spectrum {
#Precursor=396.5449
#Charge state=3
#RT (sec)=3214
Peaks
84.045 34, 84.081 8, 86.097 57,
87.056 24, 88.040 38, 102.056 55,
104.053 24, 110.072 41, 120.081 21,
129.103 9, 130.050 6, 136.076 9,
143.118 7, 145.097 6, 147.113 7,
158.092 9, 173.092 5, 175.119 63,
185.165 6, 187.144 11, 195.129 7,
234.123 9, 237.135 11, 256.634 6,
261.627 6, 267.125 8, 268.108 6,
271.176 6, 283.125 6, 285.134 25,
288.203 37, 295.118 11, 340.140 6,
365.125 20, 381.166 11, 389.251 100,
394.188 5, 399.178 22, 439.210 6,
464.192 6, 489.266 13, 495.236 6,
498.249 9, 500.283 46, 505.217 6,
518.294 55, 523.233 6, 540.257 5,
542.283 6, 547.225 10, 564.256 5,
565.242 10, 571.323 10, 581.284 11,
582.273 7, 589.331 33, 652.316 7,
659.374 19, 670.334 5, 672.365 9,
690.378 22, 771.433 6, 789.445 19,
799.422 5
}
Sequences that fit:
1. NFHVTAETLR	99%
Modifications: none
Molecular formula: C52H82N16O16
Monoisotopic mass: 1186.6095 Da
Mass error: +2.9 ppm
Cleavages seen: 7 of 9
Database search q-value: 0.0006
Observed mass: 1186.613 Da
Specificity: one end was not made by the enzyme
Order not fixed by the main ion series: N1-H3
Labelled peaks: y1 +R 175.119; y2 +L 288.203; y3 +T 389.251; y3++ 195.129; y4 +E 518.294; y5 +A 589.331; y6 +T 690.378; y7 +V 789.445; b3 +NFH 399.178; b4 +V 498.249; b6 +TA 670.334; y1-NH3 158.092; y2-NH3 271.176; y4-H2O 500.283; y5-H2O 571.323; y6-H2O 672.365; y7-H2O 771.433; b3-H2O 381.166; b5-H2O 581.284; b6-H2O 652.316; a1 87.056; a2 234.123; int. TA-CO 145.097; int. TA 173.092; int. HV 237.135; int. FH 285.134; imm. E-H2O 84.045; imm. L/I 86.097; imm. E 102.056; imm. H 110.072; imm. F 120.081

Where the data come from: Sampled organism(s): Mus musculus. The sample: strain: MC38; tumor type: colorectal cancer; extract: membrane-enriched fraction. Protein digestion was performed with trypsin. Acquisition: HCD on Q Exactive.